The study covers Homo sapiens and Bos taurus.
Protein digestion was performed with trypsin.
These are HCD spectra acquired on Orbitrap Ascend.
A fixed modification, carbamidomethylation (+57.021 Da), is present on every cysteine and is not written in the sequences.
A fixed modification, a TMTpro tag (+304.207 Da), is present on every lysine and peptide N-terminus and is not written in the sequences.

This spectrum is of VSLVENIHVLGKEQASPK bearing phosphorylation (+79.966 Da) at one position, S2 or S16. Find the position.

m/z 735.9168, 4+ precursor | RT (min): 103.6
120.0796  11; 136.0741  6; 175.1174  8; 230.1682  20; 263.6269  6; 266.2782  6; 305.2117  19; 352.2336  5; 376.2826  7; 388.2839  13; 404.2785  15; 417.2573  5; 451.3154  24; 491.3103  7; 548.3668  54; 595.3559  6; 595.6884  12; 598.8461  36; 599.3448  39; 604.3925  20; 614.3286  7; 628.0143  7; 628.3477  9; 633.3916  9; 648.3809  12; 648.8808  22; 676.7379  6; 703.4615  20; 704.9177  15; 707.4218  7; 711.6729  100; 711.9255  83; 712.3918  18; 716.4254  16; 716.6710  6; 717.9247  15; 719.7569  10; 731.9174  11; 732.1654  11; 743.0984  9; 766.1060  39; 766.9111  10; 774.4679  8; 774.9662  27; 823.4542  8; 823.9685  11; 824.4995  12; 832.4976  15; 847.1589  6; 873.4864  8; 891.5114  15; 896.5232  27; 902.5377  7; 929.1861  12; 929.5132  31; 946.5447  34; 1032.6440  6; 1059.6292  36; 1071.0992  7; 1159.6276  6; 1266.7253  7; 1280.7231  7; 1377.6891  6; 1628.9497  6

So it is S16: VSLVENIHVLGKEQAS[+79.9663]PK. Looking at b8^2 at 598.8461, b6 at 946.5447 and b7 at 1059.6292, the match is with S16, not with S2.

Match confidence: very strong, 99%
Assigned peaks:
* 305.2117 = cleaved tag
* 376.2826 = a1
* 404.2785 = b1
* 451.3154 = y1
* 491.3103 = b2
* 548.3668 = y2
* 598.8461 = b8^2
* 599.3448 = b8^2 13C
* 604.3925 = b3
* 628.0143 = y11^3
* 628.3477 = y11^3 13C
* 633.3916 = b12^3
* 648.3809 = b9^2
* 703.4615 = b4
* 704.9177 = b10^2
* 717.9247 = y8-H3PO4^2
* 766.9111 = y8^2
* 774.4679 = y9-H3PO4^2
* 823.4542 = y9^2
* 832.4976 = b5
* 929.5132 = b6-NH3
* 946.5447 = b6
* 1059.6292 = b7